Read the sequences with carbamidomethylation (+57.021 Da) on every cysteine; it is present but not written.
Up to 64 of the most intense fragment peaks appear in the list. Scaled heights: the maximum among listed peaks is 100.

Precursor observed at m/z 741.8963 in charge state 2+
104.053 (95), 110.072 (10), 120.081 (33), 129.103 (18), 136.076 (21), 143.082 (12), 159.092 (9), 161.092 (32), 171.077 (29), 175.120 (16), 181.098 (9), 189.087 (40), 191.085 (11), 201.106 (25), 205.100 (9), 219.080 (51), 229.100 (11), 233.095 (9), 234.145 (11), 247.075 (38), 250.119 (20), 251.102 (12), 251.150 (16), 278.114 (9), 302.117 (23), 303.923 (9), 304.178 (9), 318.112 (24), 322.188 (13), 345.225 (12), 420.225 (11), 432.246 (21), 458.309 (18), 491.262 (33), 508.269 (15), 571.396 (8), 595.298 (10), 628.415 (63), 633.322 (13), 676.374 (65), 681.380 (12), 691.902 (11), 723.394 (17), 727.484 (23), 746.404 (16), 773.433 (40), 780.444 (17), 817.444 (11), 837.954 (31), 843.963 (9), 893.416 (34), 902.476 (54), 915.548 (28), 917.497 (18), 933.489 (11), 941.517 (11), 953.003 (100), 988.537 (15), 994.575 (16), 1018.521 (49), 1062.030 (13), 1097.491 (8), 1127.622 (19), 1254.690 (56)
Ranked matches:
#1 MPPYTIVYFPVR: 99%
Monoisotopic mass: 1481.7741 Da; Mass error: +2.7 ppm; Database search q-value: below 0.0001; Measured neutral mass: 1481.778 Da; Residues whose order the peaks leave open: P3-Y4, T5-I6, Y8-V11
Peak assignments: immonium M 104.053, y11^2 676.374, y10 1254.690, immonium F 120.081, a2 201.106, immonium Y 136.076, y6 780.444, y1 175.120, y8 994.575, y5 681.380, b2 229.100
Likely also present: TSMTEEYRVPDGMVGLIIGR, 3+, precursor 742.04. Ions: b2 189.087, y3 345.225, y4 458.309, y5 571.396, y6 628.415, y7 727.484, y9 915.548, b9 1097.491, y11 1127.622

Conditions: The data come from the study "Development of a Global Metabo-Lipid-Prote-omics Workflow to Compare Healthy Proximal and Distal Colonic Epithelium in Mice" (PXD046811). The analysed material came from Mus musculus. Proximal and distal colonic epithelium of healthy wild-type mice were compared using a combined metabolomics, lipidomics and proteomics workflow. Each colon region was sampled from four mice in three biopsies each. The proteomics data are label-free. Sample conditions: genotype: wild type; health: healthy. The sample was digested using trypsin. Setup: Q Exactive HF-X, HCD.